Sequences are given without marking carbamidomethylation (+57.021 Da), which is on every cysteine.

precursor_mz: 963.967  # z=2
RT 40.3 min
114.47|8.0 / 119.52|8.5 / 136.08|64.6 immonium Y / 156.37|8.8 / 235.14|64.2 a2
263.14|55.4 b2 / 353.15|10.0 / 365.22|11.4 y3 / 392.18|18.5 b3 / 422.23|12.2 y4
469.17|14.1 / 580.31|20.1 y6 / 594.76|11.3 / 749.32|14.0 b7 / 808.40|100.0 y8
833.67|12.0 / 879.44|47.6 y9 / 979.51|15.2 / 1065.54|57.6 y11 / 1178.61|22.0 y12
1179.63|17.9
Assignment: YVEAGNDLSVAPMGTGAFK (prob. 99%)
Modifications: none
Monoisotopic mass: 1925.9193 Da
Intensity explained: 82%
Backbone bonds with an ion: 9 of 18
Observed mass: 1925.919 Da

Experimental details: Digestion of the proteins employed trypsin. For these measurements the instrument was Q Exactive HF and fragmentation was done by HCD.